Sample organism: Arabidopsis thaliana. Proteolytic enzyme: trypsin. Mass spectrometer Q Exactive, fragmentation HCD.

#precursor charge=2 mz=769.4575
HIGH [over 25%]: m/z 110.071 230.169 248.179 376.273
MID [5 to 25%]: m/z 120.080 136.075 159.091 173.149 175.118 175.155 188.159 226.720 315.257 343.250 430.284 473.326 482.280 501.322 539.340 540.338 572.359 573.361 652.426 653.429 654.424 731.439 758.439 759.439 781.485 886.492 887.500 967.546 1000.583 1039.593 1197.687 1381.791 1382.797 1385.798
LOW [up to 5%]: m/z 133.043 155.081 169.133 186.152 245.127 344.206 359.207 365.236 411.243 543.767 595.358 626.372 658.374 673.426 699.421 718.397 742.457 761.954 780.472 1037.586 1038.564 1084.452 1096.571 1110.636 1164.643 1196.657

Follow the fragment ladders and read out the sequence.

The neutral mass is 1536.900 Da for the 2+ precursor at m/z 769.4575.

y ladder, read from the C-terminal end, beginning with water plus a proton (19.018):
y1 376.273: +357.255 = K(+229.16)
y2 539.340: +163.067 = Y
y3 652.426: +113.086 = L/I
y4 780.472: +128.046 = Q
y6 1037.586: +257.114 = maybe A + W, or E + Q; order not shown
From: last y ion; to: whole peptide (MH+); difference: 500.32 = an open gap

From the N-terminus, the b series, with one proton (1.007) as its origin:
b1 343.250: +342.243 = L/I with the terminal +229.16
b2 430.284: +87.034 = S
b3 501.322: +71.038 = A
b4 572.359: +71.037 = A
b5 758.439: +186.080 = W
b6 886.492: +128.053 = Q
Subtract the last b ion from the whole peptide (MH+, less water): 633.41 = an open gap

Calculated mass 1536.907 Da; matched peptide [+229.1629]-LSAAWQLYK[+229.1629]. The steps do not tell L from I, so the letters chosen there are not shown by the ladders.

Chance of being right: 99%
Peak assignments:
- Y immonium, 136.08
- W immonium, 159.09
- tag ion, 230.17
- a1, 315.26
- b1, 343.25
- y1, 376.27
- b2, 430.28
- a3, 473.33
- b3, 501.32
- y2, 539.34
- b4, 572.36
- y3, 652.43
- b5, 758.44
- y4, 780.47
- b6, 886.49
- y6, 1037.59